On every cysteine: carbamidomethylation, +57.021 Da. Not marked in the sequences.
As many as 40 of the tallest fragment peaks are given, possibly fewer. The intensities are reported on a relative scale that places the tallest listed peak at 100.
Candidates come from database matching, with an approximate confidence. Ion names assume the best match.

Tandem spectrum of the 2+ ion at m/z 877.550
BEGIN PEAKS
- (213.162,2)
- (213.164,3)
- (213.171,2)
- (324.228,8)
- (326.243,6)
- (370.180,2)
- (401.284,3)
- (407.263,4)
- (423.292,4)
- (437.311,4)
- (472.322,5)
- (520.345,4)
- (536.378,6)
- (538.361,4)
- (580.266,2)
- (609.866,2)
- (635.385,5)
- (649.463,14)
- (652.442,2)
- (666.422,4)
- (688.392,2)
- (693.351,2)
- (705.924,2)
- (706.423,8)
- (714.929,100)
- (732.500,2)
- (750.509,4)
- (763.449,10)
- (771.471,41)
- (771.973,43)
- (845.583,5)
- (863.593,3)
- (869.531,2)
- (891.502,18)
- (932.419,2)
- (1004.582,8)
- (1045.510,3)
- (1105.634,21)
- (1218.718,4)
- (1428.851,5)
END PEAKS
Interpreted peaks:
b2 213.162
internal LPL 324.228
b3 326.243
y3 401.284
b4 423.292
internal LPLL 437.311
y4 472.322
b5 536.378
internal PLLTI 538.361
y10 2+ 609.866
y5 635.385
b6 649.463
y12-H2O 2+ 705.924
y12-NH3 2+ 706.423
y12 2+ 714.929
b7-H2O 732.500
b7 750.509
y6 763.449
y13 2+ 771.471
y13 2+ isotope 771.973
b8-H2O 845.583
b8 863.593
y7 891.502
y8 1004.582
y9 1105.634
y10 1218.718
y12 1428.851
Peptide: IVLPLLTIQQYALLR (99%)
Chemical formula: C84H144N20O20; Theoretical neutral mass: 1753.0866 Da; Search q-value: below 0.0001; Precursor neutral mass: 1753.085 Da; Order taken from the database: I1-V2, L13-R15

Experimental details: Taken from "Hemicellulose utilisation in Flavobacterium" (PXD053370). The sample comes from Flavobacterium sp. F52. Sample conditions: material: whole cells; medium: minimal A medium with glucose. Proteins were proteolysed with trypsin. The mass spectrometer was Orbitrap Fusion.